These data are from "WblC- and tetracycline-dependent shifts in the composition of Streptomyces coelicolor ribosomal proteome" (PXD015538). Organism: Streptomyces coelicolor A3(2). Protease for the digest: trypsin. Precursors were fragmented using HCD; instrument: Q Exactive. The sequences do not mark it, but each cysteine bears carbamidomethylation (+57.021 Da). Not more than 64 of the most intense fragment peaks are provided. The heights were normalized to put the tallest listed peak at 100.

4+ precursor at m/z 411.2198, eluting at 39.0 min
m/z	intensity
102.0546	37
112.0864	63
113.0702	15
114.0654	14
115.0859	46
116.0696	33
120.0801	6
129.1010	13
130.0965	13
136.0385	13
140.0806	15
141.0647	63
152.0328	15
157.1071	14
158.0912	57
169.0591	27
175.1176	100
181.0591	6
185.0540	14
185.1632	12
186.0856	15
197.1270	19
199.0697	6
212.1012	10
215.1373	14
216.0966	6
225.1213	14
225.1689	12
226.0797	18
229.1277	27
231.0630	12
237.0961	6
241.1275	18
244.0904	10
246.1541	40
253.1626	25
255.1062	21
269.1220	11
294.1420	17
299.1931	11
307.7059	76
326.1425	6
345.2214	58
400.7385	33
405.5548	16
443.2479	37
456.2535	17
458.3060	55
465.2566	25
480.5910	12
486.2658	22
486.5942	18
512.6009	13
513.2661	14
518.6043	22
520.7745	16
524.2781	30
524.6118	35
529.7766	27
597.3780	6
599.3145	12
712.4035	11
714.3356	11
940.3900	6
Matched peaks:
- 175.1176: y1 +R
- 246.1541: y2 +A
- 345.2214: y3 +V
- 458.3060: y4 +L
- 307.7059: y5++ +R
- 400.7385: y7++ +AD
- 465.2566: y8++ +E
- 529.7766: y9++ +E
- 405.5548: y10+++ +R
- 443.2479: y11+++ +L
- 486.2658: y12+++ +E
- 524.2781: y13+++ +N
- 186.0856: b2 +AN
- 157.1071: y1-H2O
- 229.1277: y2-NH3
- 597.3780: y5-NH3
- 299.1931: y5-NH3++
- 712.4035: y6-NH3
- 456.2535: y8-H2O++
- 520.7745: y9-H2O++
- 599.3145: y10-NH3++
- 169.0591: b2-NH3
- 158.0912: a2
- 216.0966: int NE-CO
- 226.0797: int NE-H2O
- 244.0904: int NE
- 102.0546: Imm-E
- 112.0864: Imm-R-NH3
- 524.6118: y13+++ isotope
Putative peptide: ANELREEADRLVAR
Confidence in the match: 0.99
Modified residues: none; Formula: C67H116N24O24; Theoretical neutral mass: 1640.8594 Da; Precursor mass error: -5.7 ppm; Share of listed intensity explained: 61%; Bonds covered: 12 of 13; Species: Streptomyces coelicolor; Precursor neutral mass: 1640.850 Da